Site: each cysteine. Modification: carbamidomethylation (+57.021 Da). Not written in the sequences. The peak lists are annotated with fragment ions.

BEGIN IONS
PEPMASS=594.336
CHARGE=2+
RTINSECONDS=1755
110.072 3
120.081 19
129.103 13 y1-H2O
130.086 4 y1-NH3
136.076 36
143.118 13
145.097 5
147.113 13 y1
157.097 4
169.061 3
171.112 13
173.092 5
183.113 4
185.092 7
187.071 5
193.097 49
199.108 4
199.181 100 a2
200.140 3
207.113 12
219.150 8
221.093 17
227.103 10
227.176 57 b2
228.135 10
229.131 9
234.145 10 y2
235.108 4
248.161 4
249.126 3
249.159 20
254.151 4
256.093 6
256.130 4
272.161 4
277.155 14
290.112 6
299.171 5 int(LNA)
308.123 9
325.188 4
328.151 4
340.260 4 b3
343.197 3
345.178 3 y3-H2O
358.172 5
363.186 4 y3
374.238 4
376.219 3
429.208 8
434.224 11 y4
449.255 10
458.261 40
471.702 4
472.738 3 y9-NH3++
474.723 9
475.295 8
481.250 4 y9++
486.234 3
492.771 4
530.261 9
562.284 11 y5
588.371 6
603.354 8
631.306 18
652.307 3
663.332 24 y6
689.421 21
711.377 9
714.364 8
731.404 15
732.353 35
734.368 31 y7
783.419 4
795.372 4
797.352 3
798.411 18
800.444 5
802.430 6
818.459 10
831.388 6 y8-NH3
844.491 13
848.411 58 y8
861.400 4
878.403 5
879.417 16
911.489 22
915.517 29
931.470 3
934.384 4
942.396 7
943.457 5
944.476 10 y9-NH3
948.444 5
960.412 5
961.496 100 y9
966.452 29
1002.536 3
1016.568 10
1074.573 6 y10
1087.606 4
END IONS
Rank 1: LILNATQAESK
ID confidence: 0.99
Mods: none
Explained intensity: 38%
Species: Mus musculus
Observed mass: 1186.657 Da
Order taken from the database: none

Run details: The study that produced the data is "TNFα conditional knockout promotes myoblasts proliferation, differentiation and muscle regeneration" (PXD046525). In terms of species, the sample is from Mus musculus. Experimental condition: material: primary myoblasts; genotype: floxed control (Tnf flox); time: 2 days differentiation; extract: cytoplasmic protein fraction. Protease for the digest: trypsin. The spectra come from Orbitrap Exploris 480, and fragmentation was by HCD.